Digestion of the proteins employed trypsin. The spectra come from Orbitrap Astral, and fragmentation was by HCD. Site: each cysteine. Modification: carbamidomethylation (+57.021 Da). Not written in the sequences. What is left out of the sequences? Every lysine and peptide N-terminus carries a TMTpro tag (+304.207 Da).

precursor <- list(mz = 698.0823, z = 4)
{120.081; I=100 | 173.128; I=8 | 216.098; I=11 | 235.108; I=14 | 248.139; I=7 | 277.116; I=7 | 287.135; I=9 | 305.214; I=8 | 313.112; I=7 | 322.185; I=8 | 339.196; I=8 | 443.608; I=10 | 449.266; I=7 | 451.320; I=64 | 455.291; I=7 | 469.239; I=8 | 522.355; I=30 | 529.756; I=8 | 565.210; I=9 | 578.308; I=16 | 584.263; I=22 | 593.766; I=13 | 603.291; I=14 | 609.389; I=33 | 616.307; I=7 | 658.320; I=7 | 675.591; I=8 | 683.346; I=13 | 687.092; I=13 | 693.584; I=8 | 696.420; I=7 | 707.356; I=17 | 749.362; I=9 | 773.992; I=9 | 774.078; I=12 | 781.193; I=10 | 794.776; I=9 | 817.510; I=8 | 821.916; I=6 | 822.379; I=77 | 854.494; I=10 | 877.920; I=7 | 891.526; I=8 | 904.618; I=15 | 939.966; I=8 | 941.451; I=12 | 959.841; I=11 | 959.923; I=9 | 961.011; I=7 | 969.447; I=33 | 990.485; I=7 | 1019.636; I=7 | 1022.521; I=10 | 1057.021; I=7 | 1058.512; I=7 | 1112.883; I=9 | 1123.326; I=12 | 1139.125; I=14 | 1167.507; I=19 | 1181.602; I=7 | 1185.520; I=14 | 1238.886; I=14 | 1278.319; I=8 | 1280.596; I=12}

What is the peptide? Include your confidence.
SGEEDFESLASQFSDCSSAK
Probability correct: 99%
Alternatives: n/a

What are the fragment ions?
- 120.081: Imm-F
- 216.098: SQ internal
- 235.108: FS internal
- 277.116: FE internal
- 287.135: ASQ internal
- 305.214: whole tag
- 449.266: b2
- 451.320: y1
- 522.355: y2
- 529.756: y7^2+
- 578.308: b3
- 603.291: y8^2+
- 609.389: y3
- 658.320: y9-H2O^2+
- 693.584: p-H2O^4+
- 696.420: y4
- 707.356: b4
- 822.379: b5
- 941.451: a6
- 969.447: b6
- 1058.512: y7
- 1167.507: b8-H2O
- 1185.520: b8
- 1280.596: b9-H2O

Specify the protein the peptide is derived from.
Peptidyl-prolyl cis-trans isomerase NIMA-interacting 1 (PIN1, Q13526), residues 98 to 117.

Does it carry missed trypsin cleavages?
None.

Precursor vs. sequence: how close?
m/z calculated: 698.0821. Resulting error: +0.2 ppm.